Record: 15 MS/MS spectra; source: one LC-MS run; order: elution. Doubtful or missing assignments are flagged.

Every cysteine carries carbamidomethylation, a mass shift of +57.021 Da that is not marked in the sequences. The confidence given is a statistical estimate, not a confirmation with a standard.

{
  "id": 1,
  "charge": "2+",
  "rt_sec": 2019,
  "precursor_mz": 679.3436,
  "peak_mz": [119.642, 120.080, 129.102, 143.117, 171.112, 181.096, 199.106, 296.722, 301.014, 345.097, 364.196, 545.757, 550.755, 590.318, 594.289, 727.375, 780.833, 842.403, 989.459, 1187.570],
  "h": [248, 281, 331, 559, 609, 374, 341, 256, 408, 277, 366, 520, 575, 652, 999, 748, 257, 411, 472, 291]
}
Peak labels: imm F (120.080), a2 (143.117), b2 (171.112), internal PT-H2O (181.096), internal PT (199.106), y7^2 (364.196), y10^2 (545.757), y6 (590.318), y11^2 (594.289), y7 (727.375), y8 (842.403), y9 (989.459), y11 (1187.570)
Peptide: VAPTFDHASSLGR
Certainty: very likely
Chemical formula: C59H92N18O19

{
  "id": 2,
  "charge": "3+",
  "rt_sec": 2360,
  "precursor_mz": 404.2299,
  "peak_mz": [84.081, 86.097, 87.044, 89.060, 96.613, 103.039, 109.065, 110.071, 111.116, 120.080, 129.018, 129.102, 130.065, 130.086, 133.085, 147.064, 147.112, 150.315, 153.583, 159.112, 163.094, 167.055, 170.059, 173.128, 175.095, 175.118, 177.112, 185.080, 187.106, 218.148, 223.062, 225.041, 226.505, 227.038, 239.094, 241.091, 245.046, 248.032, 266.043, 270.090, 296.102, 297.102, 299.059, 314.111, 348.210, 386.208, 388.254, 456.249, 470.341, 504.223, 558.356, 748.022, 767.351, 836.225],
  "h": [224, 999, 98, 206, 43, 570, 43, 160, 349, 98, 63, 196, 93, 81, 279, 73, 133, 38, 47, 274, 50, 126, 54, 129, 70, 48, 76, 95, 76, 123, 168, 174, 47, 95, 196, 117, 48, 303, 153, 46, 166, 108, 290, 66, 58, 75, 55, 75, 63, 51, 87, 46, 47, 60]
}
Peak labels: imm K-NH3 (84.081), imm L/I (86.097), imm H (110.071), y1-H2O (129.102), y1-NH3 (130.086), y1 (147.112), a2 (173.128), y2 (218.148), y7^2 (348.210), y4 (388.254), y9^2 (456.249), y6 (558.356)
Peptide: LSVTDHGIGIAK
Certainty: near certain
Chemical formula: C53H91N15O17

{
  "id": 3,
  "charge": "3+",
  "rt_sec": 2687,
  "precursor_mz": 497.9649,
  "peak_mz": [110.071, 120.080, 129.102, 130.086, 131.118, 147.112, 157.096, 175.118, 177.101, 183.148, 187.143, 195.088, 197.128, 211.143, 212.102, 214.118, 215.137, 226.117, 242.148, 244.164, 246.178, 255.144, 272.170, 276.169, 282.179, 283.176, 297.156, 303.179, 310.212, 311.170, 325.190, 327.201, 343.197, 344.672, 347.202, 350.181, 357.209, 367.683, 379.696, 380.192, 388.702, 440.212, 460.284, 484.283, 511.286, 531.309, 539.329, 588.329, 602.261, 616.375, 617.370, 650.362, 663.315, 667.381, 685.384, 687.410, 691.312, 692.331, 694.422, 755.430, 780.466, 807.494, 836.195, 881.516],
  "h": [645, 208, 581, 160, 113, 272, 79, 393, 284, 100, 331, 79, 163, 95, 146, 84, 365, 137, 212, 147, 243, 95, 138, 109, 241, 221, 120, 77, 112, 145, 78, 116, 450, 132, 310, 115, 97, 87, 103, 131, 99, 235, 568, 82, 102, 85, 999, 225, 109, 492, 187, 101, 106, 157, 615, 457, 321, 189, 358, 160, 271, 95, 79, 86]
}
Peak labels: y1-H2O (129.102), y1-NH3 (130.086), y1 (147.112), internal PGG (212.102), internal GGV (214.118), y2 (246.178), internal PIA (282.179), internal PGGV (311.170), y7^2 (343.197), y3-H2O (357.209), internal PGGVE (440.212), y5 (531.309), y6 (588.329), y7-H2O (667.381), y7 (685.384), b7 (694.422), y8-H2O (780.466), b8 (807.494)
Peptide: IGNKPIAIPGGVEVK
Certainty: very likely
Chemical formula: C68H118N18O19

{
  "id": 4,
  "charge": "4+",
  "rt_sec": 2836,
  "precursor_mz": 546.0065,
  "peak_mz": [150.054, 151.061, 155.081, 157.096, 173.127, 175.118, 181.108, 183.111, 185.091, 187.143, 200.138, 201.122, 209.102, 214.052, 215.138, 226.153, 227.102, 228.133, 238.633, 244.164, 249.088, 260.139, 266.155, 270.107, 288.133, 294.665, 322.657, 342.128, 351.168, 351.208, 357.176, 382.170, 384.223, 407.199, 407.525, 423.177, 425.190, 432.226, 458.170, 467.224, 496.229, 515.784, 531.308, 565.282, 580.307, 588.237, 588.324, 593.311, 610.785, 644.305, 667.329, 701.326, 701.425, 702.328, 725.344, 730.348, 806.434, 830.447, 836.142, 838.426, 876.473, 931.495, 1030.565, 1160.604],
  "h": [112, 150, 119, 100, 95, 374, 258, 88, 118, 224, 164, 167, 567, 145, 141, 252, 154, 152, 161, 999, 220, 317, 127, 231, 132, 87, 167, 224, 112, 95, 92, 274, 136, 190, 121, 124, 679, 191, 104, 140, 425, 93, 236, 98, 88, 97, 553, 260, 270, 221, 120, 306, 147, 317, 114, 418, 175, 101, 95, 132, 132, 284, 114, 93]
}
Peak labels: y2-H2O (226.153), y2 (244.164), a2 (260.139), internal GPD (270.107), b2 (288.133), y6^2 (322.657), internal PED (342.128), y7^2 (351.168), internal PGTK (384.223), b11^3 (407.525), b3 (425.190), y4 (432.226), b4 (496.229), b11^2 (610.785), y6 (644.305), b12^2 (667.329), y7 (701.326)
Peptide: TWHAPGTKPEDLM(ox)GPDGMPK
Certainty: very likely
Chemical formula: C95H145N25O30S2
Probable co-eluting peptide: TM(ox)NLEVTELGPMKR (3+), giving y1 (175.118), b2 (249.088), y4 (531.308), y5 (588.324), y7 (830.447), y8 (931.495), y9 (1030.565)

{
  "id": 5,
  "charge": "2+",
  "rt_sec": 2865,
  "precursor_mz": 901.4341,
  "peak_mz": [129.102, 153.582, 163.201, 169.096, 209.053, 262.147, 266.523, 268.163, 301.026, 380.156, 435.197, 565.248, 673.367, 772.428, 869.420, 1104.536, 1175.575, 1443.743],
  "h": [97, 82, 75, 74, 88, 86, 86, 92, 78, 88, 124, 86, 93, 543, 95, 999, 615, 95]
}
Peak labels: internal PA (169.096), y2 (262.147), internal PAV (268.163), y10 (1104.536), y11 (1175.575)
Peptide: MGNGPAVAPMNSAQTLSR
Certainty: toss-up

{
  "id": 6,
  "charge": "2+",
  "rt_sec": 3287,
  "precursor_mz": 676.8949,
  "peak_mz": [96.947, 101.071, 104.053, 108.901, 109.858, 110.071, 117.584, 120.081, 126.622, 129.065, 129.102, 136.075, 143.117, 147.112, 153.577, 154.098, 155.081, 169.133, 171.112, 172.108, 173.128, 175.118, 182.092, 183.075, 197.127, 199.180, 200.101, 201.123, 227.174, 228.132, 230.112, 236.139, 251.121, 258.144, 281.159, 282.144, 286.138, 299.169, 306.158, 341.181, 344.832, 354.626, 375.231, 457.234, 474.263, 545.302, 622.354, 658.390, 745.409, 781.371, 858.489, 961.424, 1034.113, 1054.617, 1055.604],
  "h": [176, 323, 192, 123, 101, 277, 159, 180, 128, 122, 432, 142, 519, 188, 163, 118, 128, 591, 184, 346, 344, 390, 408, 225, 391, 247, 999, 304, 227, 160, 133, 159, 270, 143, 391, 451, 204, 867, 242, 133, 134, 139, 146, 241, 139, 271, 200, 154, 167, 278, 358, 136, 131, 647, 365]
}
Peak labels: a1 (101.071), y1-H2O (129.102), internal AV-CO (143.117), y1 (147.112), internal VP-CO (169.133), internal AV (171.112), a2 (172.108), internal LS-CO (173.128), b2-H2O (182.092), b2-NH3 (183.075), internal VP (197.127), b2 (200.101), internal LS (201.123), y2-NH3 (258.144), b3-H2O (281.159), b3-NH3 (282.144), b3 (299.169), y4-NH3 (457.234), y4 (474.263), y5 (545.302), y6 (658.390), y7 (745.409), y8 (858.489), y10 (1054.617)
Peptide: QAVPVLSLAQAQK
Certainty: near certain
Chemical formula: C60H105N17O18

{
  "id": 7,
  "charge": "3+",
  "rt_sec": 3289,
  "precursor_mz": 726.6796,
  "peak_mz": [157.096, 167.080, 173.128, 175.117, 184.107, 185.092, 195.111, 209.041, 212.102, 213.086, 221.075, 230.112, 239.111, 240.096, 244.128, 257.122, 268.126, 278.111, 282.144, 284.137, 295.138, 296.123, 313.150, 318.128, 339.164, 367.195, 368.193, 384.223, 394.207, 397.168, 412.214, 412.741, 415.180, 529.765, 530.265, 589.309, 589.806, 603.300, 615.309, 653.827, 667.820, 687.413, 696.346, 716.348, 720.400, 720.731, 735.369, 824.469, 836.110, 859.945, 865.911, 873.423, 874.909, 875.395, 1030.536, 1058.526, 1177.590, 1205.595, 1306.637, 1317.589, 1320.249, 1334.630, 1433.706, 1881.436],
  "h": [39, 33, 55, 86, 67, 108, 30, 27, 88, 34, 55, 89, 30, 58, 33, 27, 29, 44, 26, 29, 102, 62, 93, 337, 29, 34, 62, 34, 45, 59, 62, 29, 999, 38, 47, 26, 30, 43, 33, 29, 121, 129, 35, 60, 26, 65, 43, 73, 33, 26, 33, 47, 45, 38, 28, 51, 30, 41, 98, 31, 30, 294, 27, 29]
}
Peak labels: internal PS-CO (157.096), internal PS-H2O (167.080), internal PS (185.092), internal PP (195.111), b2-H2O (212.102), b2-NH3 (213.086), y2 (221.075), b2 (230.112), internal QQ (257.122), internal PPS (282.144), internal PW (284.137), b3-H2O (313.150), y3 (318.128), y4-H2O (397.168), b4-H2O (412.214), y4 (415.180), b10-NH3^2 (603.300), b13-H2O^2 (735.369), b15-H2O^2 (873.423), y15^2 (874.909), b10-NH3 (1205.595)
Peptide: QTTVPWQQRPAGHFEPPSD
Certainty: very likely
Chemical formula: C97H140N28O30

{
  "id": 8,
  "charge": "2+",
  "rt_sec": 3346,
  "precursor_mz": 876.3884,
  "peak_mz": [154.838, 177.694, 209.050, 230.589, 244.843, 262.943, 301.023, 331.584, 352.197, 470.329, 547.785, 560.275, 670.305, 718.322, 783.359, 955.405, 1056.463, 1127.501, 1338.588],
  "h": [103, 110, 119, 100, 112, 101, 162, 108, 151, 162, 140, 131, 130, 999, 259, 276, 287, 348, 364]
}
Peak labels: y14^2 (718.322), y7 (783.359), y9 (955.405), y10 (1056.463), y11 (1127.501), y13 (1338.588)
Peptide: TTNPPNATGDGMAMAFR
Certainty: very likely
Chemical formula: C72H114N22O25S2

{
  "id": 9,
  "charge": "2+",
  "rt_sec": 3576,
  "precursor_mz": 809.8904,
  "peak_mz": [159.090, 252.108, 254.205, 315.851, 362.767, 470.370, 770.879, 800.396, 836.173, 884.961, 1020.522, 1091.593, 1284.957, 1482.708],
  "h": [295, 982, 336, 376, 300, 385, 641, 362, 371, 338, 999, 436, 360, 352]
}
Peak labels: b2 (252.108), y9 (1020.522)
Peptide: HNEFAPNMALGYVR
Certainty: toss-up

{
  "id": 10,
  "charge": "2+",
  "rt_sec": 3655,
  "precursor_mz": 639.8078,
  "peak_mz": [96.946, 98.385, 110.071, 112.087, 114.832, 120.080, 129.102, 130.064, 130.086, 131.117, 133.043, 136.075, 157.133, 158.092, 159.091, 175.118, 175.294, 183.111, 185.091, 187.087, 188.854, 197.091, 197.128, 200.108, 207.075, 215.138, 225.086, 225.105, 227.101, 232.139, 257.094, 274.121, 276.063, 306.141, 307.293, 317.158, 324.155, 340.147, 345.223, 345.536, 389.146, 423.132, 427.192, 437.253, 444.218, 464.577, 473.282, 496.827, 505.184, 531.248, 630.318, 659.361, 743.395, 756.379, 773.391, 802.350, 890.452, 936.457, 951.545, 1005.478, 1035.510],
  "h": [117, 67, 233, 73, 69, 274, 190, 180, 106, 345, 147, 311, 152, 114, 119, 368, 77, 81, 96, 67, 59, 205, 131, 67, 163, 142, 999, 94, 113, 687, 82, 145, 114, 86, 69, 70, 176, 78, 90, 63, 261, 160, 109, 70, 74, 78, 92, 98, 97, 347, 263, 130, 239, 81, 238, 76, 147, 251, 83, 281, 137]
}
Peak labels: imm R-NH3 (112.087), imm F (120.080), imm C(cam) (133.043), y1-NH3 (158.092), y1 (175.118), y2 (232.139), b2 (274.121), b3 (389.146), internal CDF (423.132), y4-NH3 (427.192), y4 (444.218), y5 (531.248), y6 (630.318), y7 (743.395)
Peptide: LCDFLVSPDGR
Certainty: near certain
Chemical formula: C55H87N15O18S

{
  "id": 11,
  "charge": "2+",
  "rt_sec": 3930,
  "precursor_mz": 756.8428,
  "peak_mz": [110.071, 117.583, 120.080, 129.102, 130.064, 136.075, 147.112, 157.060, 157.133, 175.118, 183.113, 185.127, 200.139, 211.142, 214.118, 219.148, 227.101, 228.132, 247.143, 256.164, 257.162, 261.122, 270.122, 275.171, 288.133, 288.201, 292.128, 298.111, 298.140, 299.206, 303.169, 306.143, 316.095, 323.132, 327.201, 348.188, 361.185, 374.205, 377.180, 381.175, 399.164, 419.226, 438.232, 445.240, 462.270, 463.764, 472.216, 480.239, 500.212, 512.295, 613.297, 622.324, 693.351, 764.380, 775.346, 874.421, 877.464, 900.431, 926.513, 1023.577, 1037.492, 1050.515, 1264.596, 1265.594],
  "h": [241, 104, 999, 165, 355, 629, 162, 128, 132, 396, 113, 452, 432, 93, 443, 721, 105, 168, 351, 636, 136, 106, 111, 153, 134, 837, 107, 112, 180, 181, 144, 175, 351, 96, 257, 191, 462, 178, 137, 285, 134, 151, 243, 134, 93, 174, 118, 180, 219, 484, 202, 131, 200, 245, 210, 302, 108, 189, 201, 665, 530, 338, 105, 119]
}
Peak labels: y1-H2O (129.102), imm Y (136.075), y1 (147.112), y2-H2O (257.162), y2 (275.171), a2 (288.133), b3-CH4SO (399.164), y3 (438.232), y9 (1050.515)
Peptide: EWM(ox)PEAMAIYQK
Certainty: likely
Next best: EWMPEAM(ox)AIYQK (long shot)
Positional isomers that this scan does not fully resolve.

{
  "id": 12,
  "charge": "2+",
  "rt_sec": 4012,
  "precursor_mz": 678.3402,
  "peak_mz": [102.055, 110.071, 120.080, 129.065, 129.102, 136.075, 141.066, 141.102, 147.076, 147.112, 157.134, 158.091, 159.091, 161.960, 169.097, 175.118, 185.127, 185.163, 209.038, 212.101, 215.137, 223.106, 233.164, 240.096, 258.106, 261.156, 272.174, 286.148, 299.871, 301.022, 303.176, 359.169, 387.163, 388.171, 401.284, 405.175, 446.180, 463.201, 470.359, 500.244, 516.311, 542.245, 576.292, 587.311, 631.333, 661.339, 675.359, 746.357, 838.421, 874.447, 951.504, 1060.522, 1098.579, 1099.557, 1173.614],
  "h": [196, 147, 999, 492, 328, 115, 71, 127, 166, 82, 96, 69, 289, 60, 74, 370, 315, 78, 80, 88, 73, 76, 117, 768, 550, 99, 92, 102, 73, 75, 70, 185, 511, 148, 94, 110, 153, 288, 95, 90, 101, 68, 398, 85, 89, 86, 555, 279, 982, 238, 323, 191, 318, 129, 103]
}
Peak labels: a1 (102.055), imm F (120.080), imm Y (136.075), y1-NH3 (158.091), y1 (175.118), b2-H2O (240.096), b2 (258.106), y2-NH3 (286.148), y2 (303.176), b3-H2O (387.163), b3 (405.175), y3-NH3 (446.180), y3 (463.201), b4-H2O (500.244), y4 (576.292), y5 (675.359), y6 (838.421), y7 (951.504), y8 (1098.579)
Peptide: EQFLYVICQR
Certainty: near certain
Chemical formula: C61H94N16O17S

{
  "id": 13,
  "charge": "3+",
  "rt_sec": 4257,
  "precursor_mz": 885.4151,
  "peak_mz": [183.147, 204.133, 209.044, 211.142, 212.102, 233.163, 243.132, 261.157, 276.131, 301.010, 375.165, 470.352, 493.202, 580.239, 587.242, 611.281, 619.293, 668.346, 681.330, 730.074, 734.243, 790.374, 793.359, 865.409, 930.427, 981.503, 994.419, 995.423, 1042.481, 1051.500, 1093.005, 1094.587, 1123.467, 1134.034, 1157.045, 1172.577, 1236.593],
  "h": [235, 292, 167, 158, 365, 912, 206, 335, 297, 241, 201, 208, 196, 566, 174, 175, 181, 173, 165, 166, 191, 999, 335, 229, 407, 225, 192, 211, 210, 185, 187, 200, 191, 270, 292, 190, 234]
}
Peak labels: y2 (204.133), a2 (233.163), b2 (261.157), y4 (493.202), y5 (580.239), internal PLSCE (587.242), b5 (619.293), y7 (790.374), y9-CH4SO (930.427), y9 (994.419), y9+i (995.423), y10 (1123.467)
Peptide: LFQTELEHYEKLEGM(ox)PLSCEGK
Certainty: very likely
Chemical formula: C116H180N28O39S2

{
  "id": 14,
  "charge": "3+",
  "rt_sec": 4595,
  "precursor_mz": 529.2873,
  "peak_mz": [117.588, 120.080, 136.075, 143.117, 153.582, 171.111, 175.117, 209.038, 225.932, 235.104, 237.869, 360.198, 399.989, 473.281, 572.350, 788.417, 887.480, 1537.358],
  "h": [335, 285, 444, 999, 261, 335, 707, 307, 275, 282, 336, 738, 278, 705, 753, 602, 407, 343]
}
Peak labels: a2 (143.117), b2 (171.111), y1 (175.117), y3 (360.198), y4 (473.281), y5 (572.350), y7 (788.417), y8 (887.480)
Peptide: AVDSGGVLVSEVLANR
Certainty: very likely
Chemical formula: C67H116N20O24

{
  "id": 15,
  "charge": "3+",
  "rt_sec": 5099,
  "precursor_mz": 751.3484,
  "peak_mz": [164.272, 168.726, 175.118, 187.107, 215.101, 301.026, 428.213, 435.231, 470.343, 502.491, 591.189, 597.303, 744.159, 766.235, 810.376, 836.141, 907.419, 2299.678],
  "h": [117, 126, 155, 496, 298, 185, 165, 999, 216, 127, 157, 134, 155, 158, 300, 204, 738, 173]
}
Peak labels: y1 (175.118), a2 (187.107), b2 (215.101), b4 (428.213), y3 (435.231), internal PADM(ox)C (591.189), y6 (810.376), y7 (907.419)
Peptide: DVVNLTPADM(ox)CLPPYDPYR
Certainty: very likely
Chemical formula: C99H150N24O32S2

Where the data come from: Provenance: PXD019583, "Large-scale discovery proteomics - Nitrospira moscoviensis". The sample is from Nitrospira moscoviensis. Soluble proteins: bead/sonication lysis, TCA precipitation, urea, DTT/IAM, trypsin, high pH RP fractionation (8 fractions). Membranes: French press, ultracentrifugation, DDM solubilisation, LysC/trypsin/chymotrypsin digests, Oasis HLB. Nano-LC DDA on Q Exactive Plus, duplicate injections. Recorded for this sample: run type: fraction series; strain: M-1; genome: NZ_CP011801.1; material: cells; medium: NOB mineral salts medium with nitrite; setting: membrane bioreactor, steady state; extract: soluble protein fraction, high pH reversed-phase fractionated; fraction: high pH fraction 5. The digesting enzyme was trypsin.